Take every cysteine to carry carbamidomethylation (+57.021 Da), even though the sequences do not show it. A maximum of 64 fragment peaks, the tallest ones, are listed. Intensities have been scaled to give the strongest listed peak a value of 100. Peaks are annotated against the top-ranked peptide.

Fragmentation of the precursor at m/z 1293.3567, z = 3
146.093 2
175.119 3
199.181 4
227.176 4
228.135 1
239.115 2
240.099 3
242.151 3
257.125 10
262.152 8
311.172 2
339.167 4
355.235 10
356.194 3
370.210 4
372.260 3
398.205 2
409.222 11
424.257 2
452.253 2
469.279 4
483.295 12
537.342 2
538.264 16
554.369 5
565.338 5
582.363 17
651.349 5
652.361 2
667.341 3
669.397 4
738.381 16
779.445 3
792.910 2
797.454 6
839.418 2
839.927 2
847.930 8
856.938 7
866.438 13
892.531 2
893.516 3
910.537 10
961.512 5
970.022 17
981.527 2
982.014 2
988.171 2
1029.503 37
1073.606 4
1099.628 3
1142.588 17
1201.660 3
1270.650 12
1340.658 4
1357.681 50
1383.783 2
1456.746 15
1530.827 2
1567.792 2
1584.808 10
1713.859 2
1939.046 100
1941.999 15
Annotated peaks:
- 1939.046: b16
- 1357.681: y11
- 1029.503: y8
- 970.022: b16++
- 1142.588: y9
- 538.264: y4
- 738.381: y6
- 1456.746: y12
- 866.438: y7
- 1270.650: y10
- 409.222: y3
- 257.125: int QQ
- 1584.808: y13
- 262.152: y2
- 961.512: b16-NH3++
- 651.349: y5
- 199.181: int IL-CO
- 227.176: int IL
- 1340.658: y11-NH3
- 370.210: int LQQ
- 175.119: y1
- 356.194: int LQN
- 242.151: int LQ
- 1567.792: y13-NH3
- 792.910: y13++
- 1713.859: y14
- 228.135: int QV
Match: ELQQYVPQLQNNTILRLLQ(deam)QVSQIYQSIEFSR
Probability correct: 0.25
Other possibilities: ELQQ(deam)YVPQLQNNTILRLLQQVSQIYQSIEFSR - 0.10; ELQQYVPQLQNN(deam)TILRLLQQVSQIYQSIEFSR - 0.10; ELQQYVPQLQN(deam)NTILRLLQQVSQIYQSIEFSR - 0.10
Observed mass: 3877.048 Da

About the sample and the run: Sample origin: Homo sapiens. The method of fragmentation was HCD.